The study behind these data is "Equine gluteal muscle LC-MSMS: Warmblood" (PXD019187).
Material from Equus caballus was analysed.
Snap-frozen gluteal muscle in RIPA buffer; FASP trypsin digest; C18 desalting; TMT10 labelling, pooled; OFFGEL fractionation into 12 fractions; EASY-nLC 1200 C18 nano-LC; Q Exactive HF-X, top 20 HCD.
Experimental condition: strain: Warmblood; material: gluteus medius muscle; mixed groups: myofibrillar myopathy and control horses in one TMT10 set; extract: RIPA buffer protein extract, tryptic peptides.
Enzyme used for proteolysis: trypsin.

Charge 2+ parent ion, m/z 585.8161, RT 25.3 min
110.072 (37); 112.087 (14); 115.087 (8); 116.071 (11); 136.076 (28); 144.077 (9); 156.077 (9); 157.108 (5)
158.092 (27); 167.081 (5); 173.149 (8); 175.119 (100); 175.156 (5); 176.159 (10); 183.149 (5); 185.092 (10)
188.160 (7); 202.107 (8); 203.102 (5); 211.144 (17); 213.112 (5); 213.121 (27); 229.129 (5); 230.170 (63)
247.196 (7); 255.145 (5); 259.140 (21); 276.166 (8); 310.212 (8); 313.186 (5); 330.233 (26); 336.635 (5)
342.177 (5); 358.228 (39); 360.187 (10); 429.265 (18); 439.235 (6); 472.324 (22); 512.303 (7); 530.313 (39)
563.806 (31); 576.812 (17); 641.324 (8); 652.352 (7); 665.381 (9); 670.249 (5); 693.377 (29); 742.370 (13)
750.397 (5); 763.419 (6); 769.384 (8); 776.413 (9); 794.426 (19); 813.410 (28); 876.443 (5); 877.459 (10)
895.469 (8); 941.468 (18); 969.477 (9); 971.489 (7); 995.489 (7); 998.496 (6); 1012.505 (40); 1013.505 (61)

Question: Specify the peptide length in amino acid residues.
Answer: 8 residues in total.

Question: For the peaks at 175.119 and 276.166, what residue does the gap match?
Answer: gap=101.047; residue=threonine (T); residue mass=101.048

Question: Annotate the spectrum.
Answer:
- y1, 175.119
- cleaved tag, 230.170
- b3, 530.313
- b1, 358.228
- b4, 693.377
- immonium Y, 136.076
- y7, 813.410
- y1-NH3, 158.092
- a1, 330.233
- y2-NH3, 259.140
- b5, 794.426
- b2, 429.265
- precursor-H2O^2, 576.812
- immonium R-NH3, 112.087
- y6, 742.370
- y3-NH3, 360.187
- b6-H2O, 877.459
- int. TT-H2O, 185.092
- b5-H2O, 776.413
- a4, 665.381
- y2, 276.166
- y5, 641.324
- b6, 895.469
- b3-H2O, 512.303
- int. TT, 203.102
- y1-H2O, 157.108

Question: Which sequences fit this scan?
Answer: [TMT6plex]-QATYTTTR (99%)

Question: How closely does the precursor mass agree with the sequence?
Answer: By calculation the m/z is 585.8194, which means an error of -5.7 ppm.

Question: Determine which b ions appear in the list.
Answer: b1, b2, b3, b4, b5 and b6.

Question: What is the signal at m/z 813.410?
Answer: m/z 813.410 represents y7, namely the last 7 residues (ATYTTTR), charge 1+.